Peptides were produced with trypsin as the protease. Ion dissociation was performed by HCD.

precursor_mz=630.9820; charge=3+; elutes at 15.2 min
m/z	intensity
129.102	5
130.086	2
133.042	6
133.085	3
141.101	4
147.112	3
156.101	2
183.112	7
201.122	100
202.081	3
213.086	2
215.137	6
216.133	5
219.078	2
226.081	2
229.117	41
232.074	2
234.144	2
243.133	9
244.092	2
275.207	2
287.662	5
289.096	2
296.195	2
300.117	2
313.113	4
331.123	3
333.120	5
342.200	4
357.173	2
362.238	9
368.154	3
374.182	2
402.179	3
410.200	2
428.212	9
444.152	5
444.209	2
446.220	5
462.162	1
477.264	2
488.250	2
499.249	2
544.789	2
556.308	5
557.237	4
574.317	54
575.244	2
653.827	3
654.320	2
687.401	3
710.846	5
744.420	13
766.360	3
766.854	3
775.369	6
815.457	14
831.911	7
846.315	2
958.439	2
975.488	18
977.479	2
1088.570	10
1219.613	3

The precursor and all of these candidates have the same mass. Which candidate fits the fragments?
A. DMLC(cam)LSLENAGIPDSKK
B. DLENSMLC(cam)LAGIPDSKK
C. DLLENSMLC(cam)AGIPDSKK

Candidate C, DLLENSMLC(cam)AGIPDSKK. How many b and y ions match? 9 for A, 13 for B and 20 for C.

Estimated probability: 0.99
Interpreted peaks: 147.112 = y1, 275.207 = y2, 362.238 = y3, 477.264 = y4, 574.317 = y5, 287.662 = y5^2, 687.401 = y6, 744.420 = y7, 815.457 = y8, 975.488 = y9, 488.250 = y9^2, 1088.570 = y10, 544.789 = y10^2, 1219.613 = y11, 653.827 = y12^2, 710.846 = y13^2, 775.369 = y14^2, 831.911 = y15^2, 229.117 = b2, 342.200 = b3, 129.102 = y1-H2O, 130.086 = y1-NH3, 556.308 = y5-H2O, 766.360 = y14-H2O^2, 766.854 = y14-NH3^2, 201.122 = a2, 202.081 = internal NS, 213.086 = internal PD, 215.137 = internal LE-CO, 216.133 = internal SK, 219.078 = internal SM, 226.081 = internal EN-H2O, 232.074 = internal C(cam)A, 243.133 = internal LE, 244.092 = internal EN, 289.096 = internal C(cam)AG, 300.117 = internal PDS, 313.113 = internal ENS-H2O, 331.123 = internal ENS, 333.120 = internal NSM, 357.173 = internal LEN, 402.179 = internal LC(cam)AG, 428.212 = internal PDSK, 444.209 = internal LENS, 462.162 = internal ENSM, 133.042 = imm C(cam)